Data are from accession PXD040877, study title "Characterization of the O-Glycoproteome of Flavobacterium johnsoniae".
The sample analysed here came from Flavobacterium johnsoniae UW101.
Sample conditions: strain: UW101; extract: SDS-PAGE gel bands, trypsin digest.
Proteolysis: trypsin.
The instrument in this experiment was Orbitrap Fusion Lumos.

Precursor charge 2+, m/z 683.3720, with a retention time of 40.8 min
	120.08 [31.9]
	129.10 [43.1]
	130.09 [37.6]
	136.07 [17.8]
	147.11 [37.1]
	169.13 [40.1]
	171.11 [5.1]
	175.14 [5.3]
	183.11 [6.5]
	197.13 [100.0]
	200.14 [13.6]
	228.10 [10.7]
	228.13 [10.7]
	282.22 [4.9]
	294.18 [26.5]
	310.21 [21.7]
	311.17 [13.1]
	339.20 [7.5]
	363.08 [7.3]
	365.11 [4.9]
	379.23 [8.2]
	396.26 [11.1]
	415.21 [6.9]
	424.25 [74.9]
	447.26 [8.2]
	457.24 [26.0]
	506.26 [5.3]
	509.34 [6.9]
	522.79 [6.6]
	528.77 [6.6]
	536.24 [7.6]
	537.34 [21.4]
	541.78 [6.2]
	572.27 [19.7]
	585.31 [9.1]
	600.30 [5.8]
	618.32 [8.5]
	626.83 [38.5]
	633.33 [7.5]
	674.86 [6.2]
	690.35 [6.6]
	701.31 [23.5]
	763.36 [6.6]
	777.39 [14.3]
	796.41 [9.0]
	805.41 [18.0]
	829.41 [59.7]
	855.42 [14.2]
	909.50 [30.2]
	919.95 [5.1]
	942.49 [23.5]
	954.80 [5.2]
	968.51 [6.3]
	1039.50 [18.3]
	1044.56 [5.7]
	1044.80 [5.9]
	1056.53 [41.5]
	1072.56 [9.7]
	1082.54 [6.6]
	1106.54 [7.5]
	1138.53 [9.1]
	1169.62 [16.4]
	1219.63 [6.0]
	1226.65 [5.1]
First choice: (+26)-LGLNIKEDYFK (0.85)
Modifications: an acetaldehyde adduct on the N-terminus
Precursor mass error: -3.3 ppm
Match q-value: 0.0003
Measured neutral mass: 1364.729 Da
Order not shown by the fragments: none
Peak labels: imm. F (120.08); y1-H2O (129.10); y1-NH3 (130.09); imm. Y (136.07); y1 (147.11); a2 (169.13); GL internal (171.11); b2 (197.13); LN-CO internal (200.14); LN internal (228.13); a3 (282.22); y2 (294.18); b3 (310.21); a4 (396.26); y6²⁺ (415.21); b4 (424.25); y3 (457.24); a5 (509.34); y8²⁺ (528.77); KEDY internal (536.24); b5 (537.34); y4 (572.27); y9²⁺ (585.31); parent-NH3²⁺ (674.86); y5 (701.31); y6 (829.41); b8 (909.50); y7 (942.49); y8-NH3 (1039.50); y8 (1056.53); b9 (1072.56); y9 (1169.62); b10 (1219.63); y10 (1226.65)